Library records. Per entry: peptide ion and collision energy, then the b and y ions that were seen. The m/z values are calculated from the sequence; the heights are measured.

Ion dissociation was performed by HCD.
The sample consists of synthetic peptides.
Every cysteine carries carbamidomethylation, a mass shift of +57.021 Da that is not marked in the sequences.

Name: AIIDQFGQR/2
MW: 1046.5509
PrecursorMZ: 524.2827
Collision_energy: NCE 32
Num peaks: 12
175.12 7 y1
185.13 47 b2
298.21 3 b3
303.18 2 y2
318.17 2 y5(2+)
360.20 21 y3
413.24 2 b4
432.22 6 y7(2+)
507.27 26 y4
635.33 39 y5
750.35 87 y6
863.44 100 y7

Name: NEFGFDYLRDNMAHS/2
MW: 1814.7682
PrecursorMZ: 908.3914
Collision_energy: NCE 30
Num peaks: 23
243.11 100 y2
244.09 59 b2
314.15 22 y3
391.16 24 b3
445.19 6 y4
448.18 8 b4
559.23 16 y5
713.31 10 y12(2+)
786.85 43 y13(2+)
787.34 21 b13(2+)
830.36 14 y7
851.37 6 y14(2+)
855.87 21 b14(2+)
943.44 8 y8
1106.50 22 y9
1221.53 24 y10
1257.55 14 b10
1368.60 10 y11
1371.60 8 b11
1425.62 33 y12
1502.64 14 b12
1572.69 13 y13
1573.67 68 b13

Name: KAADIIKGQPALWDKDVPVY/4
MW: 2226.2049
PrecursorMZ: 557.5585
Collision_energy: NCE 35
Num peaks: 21
182.08 100 y1
200.14 3 b2
271.18 2 b3
281.15 4 y2
378.20 6 y3
386.20 5 b4
463.28 19 b9(2+)
499.29 7 b5
547.32 12 b11(2+)
584.32 23 b16(3+)
603.86 9 b12(2+)
612.37 13 b6
617.34 27 b17(3+)
649.69 9 b18(3+)
696.90 3 b13(2+)
740.47 3 b7
754.42 8 b14(2+)
818.46 3 b15(2+)
875.98 7 b16(2+)
925.51 9 b17(2+)
1093.64 1 b11

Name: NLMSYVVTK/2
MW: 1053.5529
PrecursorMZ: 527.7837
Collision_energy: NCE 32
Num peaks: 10
147.11 10 y1
228.13 41 b2
248.16 27 y2
347.23 29 y3
359.17 13 b3
446.30 12 y4
609.36 12 y5
696.39 62 y6
827.43 100 y7
940.52 5 y8